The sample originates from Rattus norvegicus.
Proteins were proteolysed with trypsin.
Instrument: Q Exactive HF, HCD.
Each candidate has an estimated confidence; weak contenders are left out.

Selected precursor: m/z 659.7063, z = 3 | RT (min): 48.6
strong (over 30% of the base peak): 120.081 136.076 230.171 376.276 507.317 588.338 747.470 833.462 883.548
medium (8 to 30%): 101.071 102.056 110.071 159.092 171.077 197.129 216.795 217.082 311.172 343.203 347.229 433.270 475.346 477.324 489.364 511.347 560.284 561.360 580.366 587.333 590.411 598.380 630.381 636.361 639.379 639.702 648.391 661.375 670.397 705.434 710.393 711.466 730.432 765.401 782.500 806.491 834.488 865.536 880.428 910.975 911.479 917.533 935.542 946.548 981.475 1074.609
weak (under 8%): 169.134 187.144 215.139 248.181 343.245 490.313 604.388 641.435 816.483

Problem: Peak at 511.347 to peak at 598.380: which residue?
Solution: With a residue mass of 87.032, serine (S) matches the gap of 87.033.

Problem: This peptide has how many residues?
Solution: Peptide length = 14 residues.

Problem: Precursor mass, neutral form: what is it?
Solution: 1976.097 Da, which is the difference m/z − 1.00728 multiplied by 3.

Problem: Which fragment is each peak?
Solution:
376.28,y1
507.32,y2
636.36,y3
765.40,y4
880.43,y5
981.48,y6
511.35,b3
598.38,b4
711.47,b5
782.50,b6
883.55,b7
580.37,b4-H2O
865.54,b7-H2O
102.06,imm E
230.17,whole tag

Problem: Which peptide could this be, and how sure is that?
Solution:
* (tmt)-PALSLATITDEEMK(tmt) (very high)

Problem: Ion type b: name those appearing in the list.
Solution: b3, b4, b5, b6 and b7.

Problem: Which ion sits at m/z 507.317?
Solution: m/z 507.317 is labelled y2, which refers to the last 2 residues (MK), charge 1+.